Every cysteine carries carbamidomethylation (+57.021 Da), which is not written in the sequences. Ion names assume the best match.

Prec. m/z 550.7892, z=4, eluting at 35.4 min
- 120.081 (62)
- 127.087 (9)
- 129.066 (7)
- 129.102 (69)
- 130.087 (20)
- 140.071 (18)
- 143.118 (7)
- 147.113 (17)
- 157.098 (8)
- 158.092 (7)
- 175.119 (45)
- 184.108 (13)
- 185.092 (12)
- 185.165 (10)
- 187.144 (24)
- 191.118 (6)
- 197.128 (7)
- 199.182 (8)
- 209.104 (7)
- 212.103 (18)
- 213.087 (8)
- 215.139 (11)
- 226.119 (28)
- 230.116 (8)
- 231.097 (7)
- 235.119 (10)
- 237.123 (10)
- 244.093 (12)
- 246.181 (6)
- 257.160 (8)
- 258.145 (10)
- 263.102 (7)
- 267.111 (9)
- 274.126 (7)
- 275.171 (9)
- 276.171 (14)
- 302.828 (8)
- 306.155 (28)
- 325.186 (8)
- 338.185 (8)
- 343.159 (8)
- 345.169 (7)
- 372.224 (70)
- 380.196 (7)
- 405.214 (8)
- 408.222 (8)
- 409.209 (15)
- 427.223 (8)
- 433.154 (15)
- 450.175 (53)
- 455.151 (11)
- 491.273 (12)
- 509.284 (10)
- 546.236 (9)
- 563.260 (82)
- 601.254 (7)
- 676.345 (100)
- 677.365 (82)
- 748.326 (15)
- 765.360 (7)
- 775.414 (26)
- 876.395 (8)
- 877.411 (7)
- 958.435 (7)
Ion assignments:
129.102 → y1-H2O
130.087 → y1-NH3
147.113 → y1
212.103 → b2-H2O
213.087 → b2-NH3
230.116 → b2
257.160 → y2-H2O
258.145 → y2-NH3
275.171 → y2
306.155 → int(PAH)
325.186 → b3-H2O
372.224 → y3
380.196 → int(IEH)
427.223 → b4-NH3
491.273 → y4-H2O
509.284 → y4
677.365 → y6
Candidate: QTLTIEHAQGTTEIPAHPQK
Posterior probability: 90%
Theoretical neutral mass: 2199.1284 Da
Error: -0.3 ppm
Share of listed intensity explained: 33%
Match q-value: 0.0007
Stretches of unproven order: Q1-T2, L3-I14, P15-A16
Apparently also in the isolation window: FKEGGNDQVILCDR [z=3] - y1 175.119, b2 276.171, b3 405.214, y3 450.175, y4 563.260, y5 676.345, b7 748.326, y6 775.414

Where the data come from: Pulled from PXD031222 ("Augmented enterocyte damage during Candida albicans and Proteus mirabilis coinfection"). The study covers Candida albicans and Proteus mirabilis HI4320. Sample conditions: strain: HI4320; medium: KBM cell culture medium; treatment: none (unconditioned medium); time: 5 h. The protease here was trypsin. Spectrometer: Q Exactive HF.